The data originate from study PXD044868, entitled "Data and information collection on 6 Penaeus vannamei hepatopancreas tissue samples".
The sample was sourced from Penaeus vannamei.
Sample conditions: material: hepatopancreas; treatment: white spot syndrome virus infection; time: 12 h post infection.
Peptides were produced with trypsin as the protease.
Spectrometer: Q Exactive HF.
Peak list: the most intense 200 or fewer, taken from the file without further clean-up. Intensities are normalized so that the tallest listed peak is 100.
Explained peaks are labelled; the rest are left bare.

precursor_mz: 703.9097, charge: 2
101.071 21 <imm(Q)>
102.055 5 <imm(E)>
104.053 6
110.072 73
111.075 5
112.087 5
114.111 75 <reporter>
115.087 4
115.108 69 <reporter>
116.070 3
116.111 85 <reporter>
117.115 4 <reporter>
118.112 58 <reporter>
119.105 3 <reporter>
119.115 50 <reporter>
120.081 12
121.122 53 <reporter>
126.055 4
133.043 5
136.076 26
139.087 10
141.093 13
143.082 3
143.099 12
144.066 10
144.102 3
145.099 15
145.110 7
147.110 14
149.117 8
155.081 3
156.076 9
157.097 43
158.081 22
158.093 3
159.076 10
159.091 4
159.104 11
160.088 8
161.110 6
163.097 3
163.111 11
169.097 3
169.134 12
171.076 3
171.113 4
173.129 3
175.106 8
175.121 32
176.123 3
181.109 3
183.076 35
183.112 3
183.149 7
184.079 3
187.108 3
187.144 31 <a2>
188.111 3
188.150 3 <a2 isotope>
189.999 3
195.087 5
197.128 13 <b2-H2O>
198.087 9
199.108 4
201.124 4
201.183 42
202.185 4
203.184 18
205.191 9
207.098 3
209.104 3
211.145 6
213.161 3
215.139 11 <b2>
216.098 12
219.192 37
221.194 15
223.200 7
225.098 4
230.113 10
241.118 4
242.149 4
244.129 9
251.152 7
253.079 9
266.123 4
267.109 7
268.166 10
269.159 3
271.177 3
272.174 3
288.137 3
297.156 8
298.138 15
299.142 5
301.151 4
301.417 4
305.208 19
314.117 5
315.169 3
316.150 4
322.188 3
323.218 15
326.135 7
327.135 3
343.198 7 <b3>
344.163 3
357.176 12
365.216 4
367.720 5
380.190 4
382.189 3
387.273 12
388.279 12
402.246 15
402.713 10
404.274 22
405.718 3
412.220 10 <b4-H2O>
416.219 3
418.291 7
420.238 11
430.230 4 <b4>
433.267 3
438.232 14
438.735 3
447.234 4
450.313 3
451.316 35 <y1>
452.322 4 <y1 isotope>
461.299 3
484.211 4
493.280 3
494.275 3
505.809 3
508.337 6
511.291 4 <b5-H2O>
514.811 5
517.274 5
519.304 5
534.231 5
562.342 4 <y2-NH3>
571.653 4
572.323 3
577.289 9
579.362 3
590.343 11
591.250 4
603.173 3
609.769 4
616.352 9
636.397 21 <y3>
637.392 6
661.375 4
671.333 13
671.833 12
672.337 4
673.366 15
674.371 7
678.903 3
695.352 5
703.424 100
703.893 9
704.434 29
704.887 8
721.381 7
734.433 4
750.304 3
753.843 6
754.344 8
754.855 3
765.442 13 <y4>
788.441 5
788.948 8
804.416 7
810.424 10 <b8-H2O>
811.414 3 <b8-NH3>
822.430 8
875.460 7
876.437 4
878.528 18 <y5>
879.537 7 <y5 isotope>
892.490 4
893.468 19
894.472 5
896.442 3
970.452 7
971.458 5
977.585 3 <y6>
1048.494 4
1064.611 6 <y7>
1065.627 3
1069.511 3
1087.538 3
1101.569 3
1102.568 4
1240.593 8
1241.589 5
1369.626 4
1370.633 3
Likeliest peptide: TIQSVLEGQK[iTRAQ8plex] [fairly confident, 85%]
Modifications: an iTRAQ 8-plex tag on K10; Monoisotopic mass: 1405.8083 Da; Matched intensity: 30%; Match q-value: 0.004; Organism: Penaeus vannamei; Measured neutral mass: 1405.805 Da; Order taken from the database: T1-I2, G8-Q9